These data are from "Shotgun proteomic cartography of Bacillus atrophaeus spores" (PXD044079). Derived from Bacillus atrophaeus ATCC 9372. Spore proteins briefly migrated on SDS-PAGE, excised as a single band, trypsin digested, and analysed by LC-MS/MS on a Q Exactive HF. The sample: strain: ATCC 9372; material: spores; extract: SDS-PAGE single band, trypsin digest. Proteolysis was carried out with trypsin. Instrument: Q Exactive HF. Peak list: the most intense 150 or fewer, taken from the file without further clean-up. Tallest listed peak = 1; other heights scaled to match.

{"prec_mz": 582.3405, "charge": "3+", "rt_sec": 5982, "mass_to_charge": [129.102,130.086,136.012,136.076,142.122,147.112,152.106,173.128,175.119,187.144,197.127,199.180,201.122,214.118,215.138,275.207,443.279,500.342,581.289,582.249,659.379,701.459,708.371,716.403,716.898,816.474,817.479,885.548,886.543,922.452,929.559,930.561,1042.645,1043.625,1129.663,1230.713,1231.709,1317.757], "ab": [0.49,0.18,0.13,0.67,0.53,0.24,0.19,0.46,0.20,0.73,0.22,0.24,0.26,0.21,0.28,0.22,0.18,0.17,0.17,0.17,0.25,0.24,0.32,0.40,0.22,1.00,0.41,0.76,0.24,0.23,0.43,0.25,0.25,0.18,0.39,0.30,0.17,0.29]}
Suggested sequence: LTVNSTSLIDEALLKK (confidence 99%)
PTMs: none
Formula: C77H137N19O26
Monoisotopic mass: 1743.9982 Da
Error: +0.8 ppm
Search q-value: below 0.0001
From protein: PTS system N-acetylglucosamine-specific transporter subunit IICB (BATR1942_01455, A0ABM5LU30)
Residues: 403-418
Species: Bacillus atrophaeus
Measured neutral mass: 1744.000 Da
Order not shown by the fragments: L1-T2, E11-L14
Annotated peaks: 147.112 y(1); 275.207 y(2); 701.459 y(6); 816.474 y(7); 929.559 y(8); 1042.645 y(9); 1129.663 y(10); 1230.713 y(11); 1317.757 y(12); 659.379 y(12)++; 716.403 y(13)++; 215.138 b(2); 129.102 y(1)-H2O; 130.086 y(1)-NH3; 197.127 b(2)-H2O; 187.144 a(2); 173.128 int(TV-CO); 201.122 int(TV); 214.118 int(VN); 716.898 y(13)++ isotope; 817.479 y(7) isotope; 930.561 y(8) isotope; 1231.709 y(11) isotope